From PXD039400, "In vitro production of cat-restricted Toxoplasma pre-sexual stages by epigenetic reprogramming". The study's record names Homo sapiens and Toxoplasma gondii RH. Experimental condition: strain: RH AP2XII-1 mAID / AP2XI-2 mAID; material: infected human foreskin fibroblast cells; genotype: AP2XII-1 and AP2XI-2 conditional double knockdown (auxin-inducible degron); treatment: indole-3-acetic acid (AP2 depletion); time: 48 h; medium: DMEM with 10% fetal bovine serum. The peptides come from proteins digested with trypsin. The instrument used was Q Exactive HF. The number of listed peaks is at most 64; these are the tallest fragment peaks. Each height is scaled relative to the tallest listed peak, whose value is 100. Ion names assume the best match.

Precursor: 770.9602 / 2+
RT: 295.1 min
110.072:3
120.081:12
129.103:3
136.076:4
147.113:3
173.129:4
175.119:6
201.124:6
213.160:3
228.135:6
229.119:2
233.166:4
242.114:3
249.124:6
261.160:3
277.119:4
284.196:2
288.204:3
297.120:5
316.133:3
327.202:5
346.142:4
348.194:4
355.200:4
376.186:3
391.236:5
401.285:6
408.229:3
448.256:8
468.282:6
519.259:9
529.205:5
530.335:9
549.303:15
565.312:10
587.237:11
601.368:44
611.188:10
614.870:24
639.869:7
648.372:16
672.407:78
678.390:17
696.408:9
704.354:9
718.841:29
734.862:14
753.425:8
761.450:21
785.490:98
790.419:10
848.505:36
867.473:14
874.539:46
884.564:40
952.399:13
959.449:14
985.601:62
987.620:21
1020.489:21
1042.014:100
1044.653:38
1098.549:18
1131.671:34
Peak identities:
y1	147.113
y3	391.236
y4	448.256
y5	549.303
y6	648.372
y7	761.450
y8	874.539
y9	987.620
y10	1044.653
y11	1131.671
y12^2+	614.870
y1-H2O	129.103
int. PSG	242.114
int. GLL	284.196
int. PSGL	355.200
int. PSGLL	468.282
Imm-F	120.081
Candidate peptides:
#1 QLAPSGLLLVTGPFK (98%)
Modifications: none
Elemental formula: C73H121N17O19
Theoretical neutral mass: 1539.9025 Da
Intensity explained: 25%
Cleavages seen: 11 of 14
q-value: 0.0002
Observed mass: 1539.906 Da
Order not shown by the fragments: Q1-A3, P13-F14